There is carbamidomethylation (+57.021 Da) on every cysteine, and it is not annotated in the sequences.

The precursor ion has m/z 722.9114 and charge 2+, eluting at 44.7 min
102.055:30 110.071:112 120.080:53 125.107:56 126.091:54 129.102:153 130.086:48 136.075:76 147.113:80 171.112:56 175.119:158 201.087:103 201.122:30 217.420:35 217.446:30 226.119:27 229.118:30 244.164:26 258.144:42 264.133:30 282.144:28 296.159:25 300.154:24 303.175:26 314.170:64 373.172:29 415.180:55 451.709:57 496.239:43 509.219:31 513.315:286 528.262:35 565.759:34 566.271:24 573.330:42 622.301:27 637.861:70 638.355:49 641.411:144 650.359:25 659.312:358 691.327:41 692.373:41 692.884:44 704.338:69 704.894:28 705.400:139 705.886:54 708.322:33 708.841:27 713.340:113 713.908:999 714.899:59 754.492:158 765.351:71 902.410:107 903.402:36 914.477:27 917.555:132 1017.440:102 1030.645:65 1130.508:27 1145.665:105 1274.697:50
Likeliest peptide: (ac)-KEDLYLKPIQR
Estimated probability: 0.80
Other possibilities: K(ac)EDLYLKPIQR (prob. 0.05)
From protein: Elongation factor 2 (Eef2, P58252) | Precursor neutral mass: 1443.808 Da
Identified fragments under the best match: 175.119 y1 +R, 303.175 y2 +Q, 513.315 y4 +PI, 641.411 y5 +K, 754.492 y6 +L, 917.555 y7 +Y, 1030.645 y8 +L, 1145.665 y9 +D, 573.330 y9(2+), 1274.697 y10 +E, 637.861 y10(2+), 171.112 b1 +(ac)-K, 300.154 b2 +E, 415.180 b3 +D, 528.262 b4 +L, 691.327 b5 +Y, 282.144 b2-H2O, 713.908 parent-H2O(2+), 201.122 int(DL-CO), 229.118 int(DL), 102.055 Imm-E, 136.075 Imm-Y

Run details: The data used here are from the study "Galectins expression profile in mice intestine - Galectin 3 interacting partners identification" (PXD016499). Sample species: Mus musculus. The study asks whether glycolipid- and galectin-driven (GL-Lect) endocytosis operates in mouse intestinal enterocytes. Galectins in jejunum enterocyte lysates were enriched with lactose beads and identified by MS. His-tagged galectin-3 bound to jejunum (versus PBS alone) was pulled down with Ni-NTA to identify its binding partners. The sample: strain: C57BL/6; material: jejunum enterocytes. Enzyme used for proteolysis: trypsin. Dissociation method: HCD.